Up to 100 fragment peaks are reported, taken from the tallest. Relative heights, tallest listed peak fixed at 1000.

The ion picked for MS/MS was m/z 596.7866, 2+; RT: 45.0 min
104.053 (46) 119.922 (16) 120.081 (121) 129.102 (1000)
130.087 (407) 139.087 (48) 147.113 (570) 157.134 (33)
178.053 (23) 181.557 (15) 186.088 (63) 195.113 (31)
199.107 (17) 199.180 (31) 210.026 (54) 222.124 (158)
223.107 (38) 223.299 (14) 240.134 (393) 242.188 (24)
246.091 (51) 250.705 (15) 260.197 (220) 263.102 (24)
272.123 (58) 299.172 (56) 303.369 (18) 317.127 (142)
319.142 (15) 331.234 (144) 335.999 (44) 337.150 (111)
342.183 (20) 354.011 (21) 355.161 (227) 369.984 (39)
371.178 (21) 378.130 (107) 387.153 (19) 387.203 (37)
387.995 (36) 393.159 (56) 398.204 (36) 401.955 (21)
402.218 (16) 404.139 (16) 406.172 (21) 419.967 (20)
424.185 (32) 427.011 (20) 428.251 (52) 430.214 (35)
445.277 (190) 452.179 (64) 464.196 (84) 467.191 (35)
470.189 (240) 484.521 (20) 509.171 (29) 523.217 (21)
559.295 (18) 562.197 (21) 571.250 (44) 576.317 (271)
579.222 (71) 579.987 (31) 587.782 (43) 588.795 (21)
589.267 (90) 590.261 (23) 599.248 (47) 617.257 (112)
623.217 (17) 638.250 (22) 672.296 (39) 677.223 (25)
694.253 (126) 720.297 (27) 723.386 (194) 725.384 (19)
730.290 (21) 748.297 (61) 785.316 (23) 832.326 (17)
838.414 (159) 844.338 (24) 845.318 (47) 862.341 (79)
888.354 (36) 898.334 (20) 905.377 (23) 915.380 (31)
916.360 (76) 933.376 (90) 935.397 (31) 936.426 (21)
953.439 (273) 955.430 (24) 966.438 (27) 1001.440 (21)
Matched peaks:
ion	m/z
y1	147.113
y2	260.197
y3	331.234
y4	445.277
y5	576.317
y6	723.386
y7	838.414
y8	953.439
b2	240.134
b3	355.161
b4	470.189
b5	617.257
b6	748.297
b7	862.341
b8	933.376
b8^2	467.191
y1-H2O	129.102
y1-NH3	130.087
y2-H2O	242.188
y4-NH3	428.251
y5-NH3	559.295
b2-H2O	222.124
b2-NH3	223.107
b3-H2O	337.150
b4-H2O	452.179
b5-H2O	599.248
b6-H2O	730.290
b7-NH3	845.318
a6	720.297
a8	905.377
p-H2O^2	587.782
internal-NA	186.088
internal-MN	246.091
internal-DF	263.102
internal-NAI	299.172
internal-MNA	317.127
internal-DDF	378.130
internal-FMN	393.159
internal-MNAI	430.214
internal-FMNA	464.196
internal-DDFM	509.171
M immonium	104.053
F immonium	120.081
Ranking:
- [Gln->pyro-Glu]-QKDDFMNAIK (99%)
Mods: cyclisation to pyroglutamate on the N-terminus; Formula: C52H81N13O17S; Error: -0.6 ppm; Explained intensity: 78%; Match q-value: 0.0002; Observed mass: 1191.559 Da; Stretches of unproven order: Q1-K2

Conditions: The protease here was trypsin. How were the spectra acquired? On Q Exactive, using HCD.